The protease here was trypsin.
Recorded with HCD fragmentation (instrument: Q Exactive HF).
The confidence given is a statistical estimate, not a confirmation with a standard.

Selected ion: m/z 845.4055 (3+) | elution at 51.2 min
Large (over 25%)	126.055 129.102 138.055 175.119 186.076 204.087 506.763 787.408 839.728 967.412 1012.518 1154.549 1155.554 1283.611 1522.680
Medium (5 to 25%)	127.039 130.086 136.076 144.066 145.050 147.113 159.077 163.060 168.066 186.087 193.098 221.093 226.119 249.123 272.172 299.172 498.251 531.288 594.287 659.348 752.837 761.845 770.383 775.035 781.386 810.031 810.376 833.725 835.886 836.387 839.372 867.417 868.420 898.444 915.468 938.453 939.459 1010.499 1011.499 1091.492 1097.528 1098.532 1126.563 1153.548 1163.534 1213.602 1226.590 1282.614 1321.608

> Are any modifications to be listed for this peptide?
No modifications to list.

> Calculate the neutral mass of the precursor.
With 1.00728 as the proton mass, (m/z − 1.00728) × 3 = 2533.195 Da.

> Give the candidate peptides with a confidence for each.
LGQTADDHEPVSASNPQQQEQVR
Match probability: 99%

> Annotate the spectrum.
175.12 y1 | 531.29 y4 | 659.35 y5 | 787.41 y6 | 915.47 y7 | 1012.52 y8 | 506.76 y8^2 | 1126.56 y9 | 1213.60 y10 | 299.17 b3 | 967.41 b9 | 1163.53 b11 | 1321.61 b13 | 1522.68 b15 | 761.85 b15^2 | 810.38 b16^2 | 770.38 y6-NH3 | 898.44 y7-NH3 | 498.25 y8-NH3^2 | 752.84 b15-H2O^2 | 839.73 parent-NH3^3
Another precursor seems to contribute: GYGQGAGSAASSVSSASSR/2 at m/z 843.89, with 221.09 b2 | 594.29 y6 | 867.42 y9 | 938.45 y10 | 1153.55 y13